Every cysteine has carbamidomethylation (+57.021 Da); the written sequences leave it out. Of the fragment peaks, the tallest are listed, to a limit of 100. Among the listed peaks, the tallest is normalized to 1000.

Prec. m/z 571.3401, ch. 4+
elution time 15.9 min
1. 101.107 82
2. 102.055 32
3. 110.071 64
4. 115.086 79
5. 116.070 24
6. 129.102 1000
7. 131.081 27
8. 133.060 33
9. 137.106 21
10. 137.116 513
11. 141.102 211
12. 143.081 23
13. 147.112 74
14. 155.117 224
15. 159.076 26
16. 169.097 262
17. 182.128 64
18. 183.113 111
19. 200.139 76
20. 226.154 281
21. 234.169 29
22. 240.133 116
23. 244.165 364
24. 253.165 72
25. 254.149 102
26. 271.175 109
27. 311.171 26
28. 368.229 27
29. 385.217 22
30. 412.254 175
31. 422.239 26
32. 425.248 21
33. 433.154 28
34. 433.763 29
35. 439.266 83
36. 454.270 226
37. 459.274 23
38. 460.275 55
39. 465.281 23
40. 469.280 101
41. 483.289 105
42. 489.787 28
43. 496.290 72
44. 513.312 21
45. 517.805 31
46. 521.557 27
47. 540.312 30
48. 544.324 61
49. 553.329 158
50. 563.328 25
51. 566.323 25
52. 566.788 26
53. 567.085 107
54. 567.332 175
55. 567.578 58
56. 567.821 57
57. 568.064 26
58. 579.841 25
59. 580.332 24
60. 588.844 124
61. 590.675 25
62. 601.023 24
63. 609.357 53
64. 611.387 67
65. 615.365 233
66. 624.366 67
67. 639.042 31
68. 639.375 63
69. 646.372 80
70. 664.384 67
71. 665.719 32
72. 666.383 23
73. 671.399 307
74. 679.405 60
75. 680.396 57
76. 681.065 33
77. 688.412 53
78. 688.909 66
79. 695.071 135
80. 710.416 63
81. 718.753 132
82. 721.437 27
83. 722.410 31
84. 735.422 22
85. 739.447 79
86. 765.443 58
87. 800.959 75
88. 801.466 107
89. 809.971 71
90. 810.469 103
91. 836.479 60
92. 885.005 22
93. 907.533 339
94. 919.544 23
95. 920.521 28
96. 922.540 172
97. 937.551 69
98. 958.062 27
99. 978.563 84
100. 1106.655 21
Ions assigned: a1 (101.107); internal AA-CO (115.086); y1-H2O (129.102); internal AP-CO (141.102); internal AA (143.081); y1 (147.112); internal AP (169.097); b2-H2O (182.128); b2-NH3 (183.113); b2 (200.139); y2-H2O (226.154); internal AAP (240.133); y2 (244.165); b3-H2O (253.165); b3-NH3 (254.149); b3 (271.175); internal AAPA (311.171); b4 (368.229); internal AQKG (385.217); y4 (412.254); b5-NH3 (422.239); internal PKAQ (425.248); b5 (439.266); y9++ (454.270); b14+++ (459.274); internal PAPKA (465.281); y5 (483.289); y10++ (489.787); y21++++ (521.557); y16+++ (540.312); precursor-NH3++++ (567.085); precursor-NH3++++ iso1 (567.332); b12-H2O++ (579.841); b12-NH3++ (580.332); b12++ (588.844); y12-NH3++ (609.357); y6 (611.387); y18+++ (615.365); b19+++ (624.366); y19+++ (639.042); y19+++ iso1 (639.375); y13++ (646.372); y20+++ (671.399); b14-H2O++ (679.405); b21+++ (680.396); b14++ (688.412); b14++ iso1 (688.909); y21+++ (695.071); y14++ (710.416); y22+++ (718.753); y7-NH3 (722.410); y7 (739.447); y16-NH3++ (801.466); y16++ (809.971); y8 (810.469); b17++ (836.479); y9 (907.533); y18++ (922.540); y19++ (958.062); y10 (978.563); y11 (1106.655)
Proposed sequence: KAAPAPKAQKGQKAPAQKAPAPK
Match probability: 0.99
Modified residues: none; Elemental formula: C102H176N32O27; Calculated mass: 2281.3383 Da; Precursor error: -3.1 ppm; Matched intensity: 75%; Bond coverage: 18 of 22; Source protein: Large ribosomal subunit protein eL14 (RPL14, P50914); Position in protein: 187-209; Protein's organism: Homo sapiens; Order not fixed by the main ion series: P6-K7, A8-Q9, G11-Q12, P20-A21

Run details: The sample was prepared from Homo sapiens. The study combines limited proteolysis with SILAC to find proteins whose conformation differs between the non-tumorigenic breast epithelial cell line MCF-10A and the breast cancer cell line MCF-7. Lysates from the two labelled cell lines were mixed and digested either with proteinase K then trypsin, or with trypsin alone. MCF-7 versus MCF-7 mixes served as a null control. Experimental condition: material: cell lysate; method: SILAC, Q Exactive; silac pair: MCF-10A vs MCF-7. Fragmentation technique: HCD.